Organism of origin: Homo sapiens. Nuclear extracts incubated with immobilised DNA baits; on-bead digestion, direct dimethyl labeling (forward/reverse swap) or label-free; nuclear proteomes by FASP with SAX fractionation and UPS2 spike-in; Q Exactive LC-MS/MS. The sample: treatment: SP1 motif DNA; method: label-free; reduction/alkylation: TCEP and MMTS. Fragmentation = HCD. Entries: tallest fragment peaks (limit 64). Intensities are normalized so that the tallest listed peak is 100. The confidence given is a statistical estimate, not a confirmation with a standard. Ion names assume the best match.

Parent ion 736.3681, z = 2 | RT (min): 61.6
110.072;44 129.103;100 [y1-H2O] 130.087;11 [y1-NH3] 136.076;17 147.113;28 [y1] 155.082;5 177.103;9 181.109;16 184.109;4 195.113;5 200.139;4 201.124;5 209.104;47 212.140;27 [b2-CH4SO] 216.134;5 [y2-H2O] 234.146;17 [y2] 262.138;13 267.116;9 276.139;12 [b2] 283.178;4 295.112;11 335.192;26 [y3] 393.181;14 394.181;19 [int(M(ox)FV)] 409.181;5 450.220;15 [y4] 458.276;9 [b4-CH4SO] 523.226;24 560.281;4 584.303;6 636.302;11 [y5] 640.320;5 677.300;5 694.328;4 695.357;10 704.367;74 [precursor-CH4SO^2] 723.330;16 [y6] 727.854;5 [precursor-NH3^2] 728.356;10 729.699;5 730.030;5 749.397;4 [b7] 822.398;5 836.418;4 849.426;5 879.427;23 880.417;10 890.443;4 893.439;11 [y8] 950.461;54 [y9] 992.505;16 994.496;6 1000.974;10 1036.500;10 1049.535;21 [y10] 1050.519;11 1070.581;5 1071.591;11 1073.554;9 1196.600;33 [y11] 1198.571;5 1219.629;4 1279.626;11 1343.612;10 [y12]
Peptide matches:
#1 KM(ox)FVGGLSWDTSK	almost certain, 99%
Modifications: oxidation on M2; Error: +2.7 ppm; Organism: Homo sapiens; Order taken from the database: G6-L7